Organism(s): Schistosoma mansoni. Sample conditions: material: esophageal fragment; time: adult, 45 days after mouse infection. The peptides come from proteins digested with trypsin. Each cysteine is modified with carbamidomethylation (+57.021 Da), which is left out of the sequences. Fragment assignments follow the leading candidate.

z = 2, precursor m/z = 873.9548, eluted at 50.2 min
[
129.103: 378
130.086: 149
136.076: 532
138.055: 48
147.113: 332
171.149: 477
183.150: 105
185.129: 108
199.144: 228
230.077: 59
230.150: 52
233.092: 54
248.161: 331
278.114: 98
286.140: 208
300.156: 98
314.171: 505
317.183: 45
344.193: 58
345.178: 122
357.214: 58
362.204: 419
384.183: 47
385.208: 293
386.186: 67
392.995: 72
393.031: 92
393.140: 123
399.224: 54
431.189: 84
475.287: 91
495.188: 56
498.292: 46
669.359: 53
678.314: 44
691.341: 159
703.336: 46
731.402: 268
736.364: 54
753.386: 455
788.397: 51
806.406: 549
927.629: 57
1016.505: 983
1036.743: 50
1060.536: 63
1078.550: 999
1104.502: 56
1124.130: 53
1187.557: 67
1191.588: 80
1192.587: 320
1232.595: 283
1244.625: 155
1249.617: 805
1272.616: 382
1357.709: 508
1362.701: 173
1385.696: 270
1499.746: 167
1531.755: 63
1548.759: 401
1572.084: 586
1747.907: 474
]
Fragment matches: 147.113 is y1 +K; 248.161 is y2 +T; 362.204 is y3 +N; 475.287 is y4 +I; 731.402 is y8; 1078.550 is y11 +PID(na); 1192.587 is y12 +N; 1249.617 is y13 +G; 1362.701 is y14 +L; 1548.759 is y16 +DA; 199.144 is b2 +VV; 314.171 is b3 +D; 385.208 is b4 +A; 498.292 is b5 +L; 669.359 is b7 +GN; 1016.505 is b10 +PID(na); 1272.616 is b14; 1385.696 is b15 +I; 1499.746 is b16 +N; 129.103 is y1-H2O; 130.086 is y1-NH3; 230.150 is y2-H2O; 344.193 is y3-H2O; 345.178 is y3-NH3; 1060.536 is y11-H2O; 1232.595 is y13-NH3; 171.149 is a2; 357.214 is a4; 1244.625 is a14; 1357.709 is a15; 185.129 is int AL; 286.140 is int VDA; 300.156 is int DAL; 399.224 is int VDAL
Best hit: VVDALGNPIDGAGAINTK and a sodium ion in place of a proton (+21.982 Da), position not fixed by the fragments
P(correct): 0.90
Competing matches: none